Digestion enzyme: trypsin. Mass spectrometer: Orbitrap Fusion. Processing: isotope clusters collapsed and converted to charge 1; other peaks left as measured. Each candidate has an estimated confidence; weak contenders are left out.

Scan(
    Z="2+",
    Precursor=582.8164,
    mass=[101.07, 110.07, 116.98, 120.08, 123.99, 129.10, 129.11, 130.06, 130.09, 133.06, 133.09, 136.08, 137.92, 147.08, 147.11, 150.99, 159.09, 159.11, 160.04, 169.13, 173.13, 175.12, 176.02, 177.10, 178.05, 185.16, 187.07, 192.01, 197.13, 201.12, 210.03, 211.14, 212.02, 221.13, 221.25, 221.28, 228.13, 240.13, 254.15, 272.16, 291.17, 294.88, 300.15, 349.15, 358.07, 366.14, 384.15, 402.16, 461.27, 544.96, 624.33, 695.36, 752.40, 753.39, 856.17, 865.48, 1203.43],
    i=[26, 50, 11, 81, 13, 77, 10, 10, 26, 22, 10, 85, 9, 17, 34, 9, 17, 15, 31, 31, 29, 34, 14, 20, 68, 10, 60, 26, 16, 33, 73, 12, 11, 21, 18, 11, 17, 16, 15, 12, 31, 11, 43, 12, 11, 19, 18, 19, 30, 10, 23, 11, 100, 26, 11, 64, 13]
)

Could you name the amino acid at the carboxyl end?
K (lysine).

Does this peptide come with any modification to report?
No.

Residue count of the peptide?
12 residues in total.

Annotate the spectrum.
752.40,y8
136.08,imm. Y
129.10,y1-H2O
865.48,y9
187.07,b2
300.15,b3
147.11,y1
291.17,y3
461.27,y5
130.09,y1-NH3
624.33,y6
349.15,internal GAYG
272.16,a3

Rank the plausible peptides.
EGLIGAYGLSGK
Estimated confidence: confident, 99%
Also possible: -

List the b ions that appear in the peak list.
b2 and b3.

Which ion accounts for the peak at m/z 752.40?
The peak at m/z 752.40 is the ion y8, which here means the last 8 residues (GAYGLSGK), charge 1+.

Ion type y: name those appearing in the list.
y1, y3, y5, y6, y8 and y9.

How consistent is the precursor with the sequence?
Calculated m/z: 582.8166; error: -0.3 ppm.